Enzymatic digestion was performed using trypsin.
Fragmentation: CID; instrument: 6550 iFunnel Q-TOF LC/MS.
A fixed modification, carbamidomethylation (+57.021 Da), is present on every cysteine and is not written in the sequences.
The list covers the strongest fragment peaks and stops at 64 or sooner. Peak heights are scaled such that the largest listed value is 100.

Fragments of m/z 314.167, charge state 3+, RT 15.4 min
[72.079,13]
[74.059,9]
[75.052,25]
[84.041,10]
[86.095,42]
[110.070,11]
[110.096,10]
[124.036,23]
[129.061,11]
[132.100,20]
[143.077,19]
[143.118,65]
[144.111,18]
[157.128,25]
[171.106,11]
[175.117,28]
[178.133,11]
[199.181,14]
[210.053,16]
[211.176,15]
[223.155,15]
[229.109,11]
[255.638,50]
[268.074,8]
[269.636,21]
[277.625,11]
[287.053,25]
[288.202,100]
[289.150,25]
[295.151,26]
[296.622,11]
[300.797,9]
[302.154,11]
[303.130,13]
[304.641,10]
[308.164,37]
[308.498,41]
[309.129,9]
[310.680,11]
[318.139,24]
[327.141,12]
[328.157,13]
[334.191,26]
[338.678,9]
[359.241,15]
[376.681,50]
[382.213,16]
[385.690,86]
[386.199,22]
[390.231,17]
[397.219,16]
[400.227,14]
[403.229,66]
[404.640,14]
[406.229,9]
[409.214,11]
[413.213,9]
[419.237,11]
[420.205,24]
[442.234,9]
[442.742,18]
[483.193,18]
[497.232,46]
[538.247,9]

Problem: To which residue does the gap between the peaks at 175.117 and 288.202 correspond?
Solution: The spacing comes out at 113.085. That corresponds to leucine or isoleucine (L/I), residue mass 113.084.

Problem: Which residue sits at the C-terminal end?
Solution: R, arginine.

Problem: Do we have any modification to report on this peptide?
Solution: No, there is none to report.

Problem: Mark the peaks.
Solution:
| m/z | ion |
|---|---|
| 175.117 | y1 |
| 288.202 | y2 |
| 403.229 | y3 |
| 385.690 | y6++ |
| 442.234 | y7++ |
| 409.214 | b4 |
| 269.636 | b5++ |
| 386.199 | y3-NH3 |
| 376.681 | y6-H2O++ |
| 318.139 | b6-H2O++ |
| 143.118 | a2 |
| 308.164 | p-H2O+++ |
| 74.059 | T immonium |
| 86.095 | L/I immonium |
| 110.070 | H immonium |
| 308.498 | p-H2O+++ isotope |

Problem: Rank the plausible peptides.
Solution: GIHTEDLR - 99%

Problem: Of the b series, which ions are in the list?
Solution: b4 and b5.

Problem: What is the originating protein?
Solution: RWD domain-containing protein 1 (L484_008117, W9QFF9, Morus notabilis), residues 473 to 480.

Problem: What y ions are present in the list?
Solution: y1, y2, y3, y6 and y7.